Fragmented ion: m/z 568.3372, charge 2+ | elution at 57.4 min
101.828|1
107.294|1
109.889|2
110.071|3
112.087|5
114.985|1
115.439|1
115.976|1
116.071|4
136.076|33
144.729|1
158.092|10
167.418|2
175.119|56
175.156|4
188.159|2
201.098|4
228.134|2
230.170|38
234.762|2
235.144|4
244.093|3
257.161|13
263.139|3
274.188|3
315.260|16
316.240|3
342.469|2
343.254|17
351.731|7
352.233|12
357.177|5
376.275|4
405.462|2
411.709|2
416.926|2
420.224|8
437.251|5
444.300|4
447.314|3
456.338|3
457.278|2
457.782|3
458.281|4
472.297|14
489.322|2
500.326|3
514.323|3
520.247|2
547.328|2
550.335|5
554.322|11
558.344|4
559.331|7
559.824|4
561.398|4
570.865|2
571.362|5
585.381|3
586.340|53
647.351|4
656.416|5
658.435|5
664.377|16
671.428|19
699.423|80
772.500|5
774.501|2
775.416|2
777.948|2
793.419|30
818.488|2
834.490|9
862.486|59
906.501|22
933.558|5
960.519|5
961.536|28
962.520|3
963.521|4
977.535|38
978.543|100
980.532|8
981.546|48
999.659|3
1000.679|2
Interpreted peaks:
y1	175.119
y2	274.188
y3	437.251
y4	550.335
y5	664.377
y6	793.419
b1	343.254
b2	472.297
b3	586.340
b4	699.423
b5	862.486
y1-NH3	158.092
y2-NH3	257.161
y3-NH3	420.224
y5-NH3	647.351
y6-H2O	775.416
a1	315.260
a2	444.300
a3	558.344
a4	671.428
a5	834.490
parent-H2O 2+	559.331
parent-NH3 2+	559.824
internal-NI	228.134
internal-YV-CO	235.144
internal-EN	244.093
internal-YV	263.139
internal-ENI	357.177
imm. R-NH3	112.087
imm. Y	136.076
cleaved tag	230.170
Putative peptide: [TMT6plex]-IENIYVR [0.99]
Modified residues: a TMT 6/10/11-plex tag on the N-terminus; Molecular formula: C49[13C]4H87N12[15N]O14; Precursor mass error: -0.1 ppm; Matched intensity: 57%; Cleavages seen: 6 of 6; From protein: Long-chain-fatty-acid--CoA ligase (ACSL1, A0ABI7X0R7); Residues: 599-605; Protein's organism: Felis catus; Residues whose order the peaks leave open: none

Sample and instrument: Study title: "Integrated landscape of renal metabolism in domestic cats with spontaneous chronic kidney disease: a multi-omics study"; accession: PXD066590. The sample originates from Felis catus. Experimental condition: material: kidney medulla. Proteolytic enzyme: trypsin. Mass spectrometer: Orbitrap Fusion Lumos.